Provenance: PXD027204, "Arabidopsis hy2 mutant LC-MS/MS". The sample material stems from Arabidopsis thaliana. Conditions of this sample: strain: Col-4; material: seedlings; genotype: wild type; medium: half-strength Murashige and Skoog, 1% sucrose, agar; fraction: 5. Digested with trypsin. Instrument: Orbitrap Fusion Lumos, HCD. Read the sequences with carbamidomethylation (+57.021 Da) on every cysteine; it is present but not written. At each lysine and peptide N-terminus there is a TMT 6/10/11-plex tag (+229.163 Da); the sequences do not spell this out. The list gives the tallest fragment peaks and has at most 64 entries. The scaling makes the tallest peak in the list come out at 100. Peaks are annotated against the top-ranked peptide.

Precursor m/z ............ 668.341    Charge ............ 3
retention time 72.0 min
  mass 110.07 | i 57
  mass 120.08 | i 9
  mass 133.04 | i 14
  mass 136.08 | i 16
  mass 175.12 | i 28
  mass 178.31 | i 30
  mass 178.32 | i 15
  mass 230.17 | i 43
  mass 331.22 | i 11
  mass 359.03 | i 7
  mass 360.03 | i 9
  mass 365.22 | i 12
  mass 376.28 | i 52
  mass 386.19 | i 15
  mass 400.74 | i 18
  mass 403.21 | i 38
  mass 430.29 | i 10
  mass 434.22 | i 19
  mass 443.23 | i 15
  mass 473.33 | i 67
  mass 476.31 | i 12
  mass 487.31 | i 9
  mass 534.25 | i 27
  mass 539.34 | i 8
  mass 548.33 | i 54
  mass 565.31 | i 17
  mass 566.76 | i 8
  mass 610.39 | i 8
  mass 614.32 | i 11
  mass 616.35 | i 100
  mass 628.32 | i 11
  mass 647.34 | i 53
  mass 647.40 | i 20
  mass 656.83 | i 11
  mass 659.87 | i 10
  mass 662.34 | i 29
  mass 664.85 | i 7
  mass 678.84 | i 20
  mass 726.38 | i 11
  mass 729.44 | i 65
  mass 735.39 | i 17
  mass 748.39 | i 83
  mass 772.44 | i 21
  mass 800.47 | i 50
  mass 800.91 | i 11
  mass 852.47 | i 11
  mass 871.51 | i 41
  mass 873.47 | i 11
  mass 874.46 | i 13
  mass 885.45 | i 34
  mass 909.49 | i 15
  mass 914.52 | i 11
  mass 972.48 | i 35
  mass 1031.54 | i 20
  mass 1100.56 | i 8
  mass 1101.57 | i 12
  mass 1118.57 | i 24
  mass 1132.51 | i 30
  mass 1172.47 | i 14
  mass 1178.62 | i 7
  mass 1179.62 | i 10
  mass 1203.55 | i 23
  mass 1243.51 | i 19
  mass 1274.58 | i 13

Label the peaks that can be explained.
175.12,y1
403.21,y3
534.25,y4
647.34,y5
748.39,y6
885.45,y7
443.23,y7++
972.48,y8
1132.51,y9
566.76,y9++
1203.55,y10
1274.58,y11
331.22,b1
430.29,b2
487.31,b3
616.35,b4
729.44,b5
800.47,b6
871.51,b7
1031.54,b8
1118.57,b9
628.32,b10++
678.84,b11++
735.39,b12++
800.91,b13++
386.19,y3-NH3
434.22,y7-H2O++
1100.56,b9-H2O
726.38,b12-H2O++
662.34,p-H2O+++
110.07,Imm-H
133.04,Imm-C(cam)
230.17,intact tag

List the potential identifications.
TVGEIAACSHTLMPMR - near certain, 99%

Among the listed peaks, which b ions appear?
b1, b2, b3, b4, b5, b6, b7, b8, b9, b10, b11, b12 and b13.

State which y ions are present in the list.
y1, y3, y4, y5, y6, y7, y8, y9, y10 and y11.

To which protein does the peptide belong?
12-oxophytodienoate reductase 2 (OPR2, Q8GYB8), residues 280 to 295.

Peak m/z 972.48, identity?
The ion y8 gives the peak at m/z 972.48; it corresponds to the last 8 residues (SHTLMPMR), charge 1+.